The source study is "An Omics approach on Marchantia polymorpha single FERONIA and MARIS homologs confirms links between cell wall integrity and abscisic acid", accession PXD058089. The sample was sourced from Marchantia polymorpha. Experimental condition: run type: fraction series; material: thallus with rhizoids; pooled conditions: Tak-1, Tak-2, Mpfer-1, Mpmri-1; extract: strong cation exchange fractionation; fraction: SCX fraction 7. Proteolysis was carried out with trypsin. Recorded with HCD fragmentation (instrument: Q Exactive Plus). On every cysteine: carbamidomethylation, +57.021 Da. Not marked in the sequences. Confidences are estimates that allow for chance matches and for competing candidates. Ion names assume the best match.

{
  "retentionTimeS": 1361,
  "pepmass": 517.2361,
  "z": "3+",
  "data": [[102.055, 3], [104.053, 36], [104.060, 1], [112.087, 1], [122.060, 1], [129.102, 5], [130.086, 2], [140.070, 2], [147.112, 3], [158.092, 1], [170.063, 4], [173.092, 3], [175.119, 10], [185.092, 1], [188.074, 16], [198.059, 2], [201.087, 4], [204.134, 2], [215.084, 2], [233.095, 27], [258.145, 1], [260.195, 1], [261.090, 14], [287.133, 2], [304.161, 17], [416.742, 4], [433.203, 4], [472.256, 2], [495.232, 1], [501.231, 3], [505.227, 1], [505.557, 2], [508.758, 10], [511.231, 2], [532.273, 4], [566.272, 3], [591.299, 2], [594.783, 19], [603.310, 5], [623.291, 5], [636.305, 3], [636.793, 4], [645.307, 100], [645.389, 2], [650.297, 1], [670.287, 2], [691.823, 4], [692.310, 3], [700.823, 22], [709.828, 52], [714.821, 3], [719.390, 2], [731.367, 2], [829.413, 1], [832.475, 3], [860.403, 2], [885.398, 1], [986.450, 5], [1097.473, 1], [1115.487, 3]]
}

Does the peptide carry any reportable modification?
No modification to report.

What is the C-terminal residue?
It is arginine (R).

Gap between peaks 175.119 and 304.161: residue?
The match is glutamate (E): gap 129.042, residue mass 129.043.

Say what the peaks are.
y(1) at 175.119, y(2) at 304.161, y(3) at 433.203, y(4) at 532.273, y(5) at 603.310, y(6) at 731.367, y(7) at 860.403, y(8)^2 at 508.758, y(9)^2 at 566.272, y(10)^2 at 594.783, y(11)^2 at 645.307, y(12)^2 at 709.828, b(2) at 261.090, y(1)-17 at 158.092, y(2)-17 at 287.133, y(11)-18^2 at 636.305, y(11)-17^2 at 636.793, y(12)-18^2 at 700.823, a(2) at 233.095, parent-18^3 at 511.231, Imm-E at 102.055, Imm-M at 104.053, Imm-R-17 at 112.087

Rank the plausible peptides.
METGDREQAVEER
Conf.: 99%
Alternatives: none found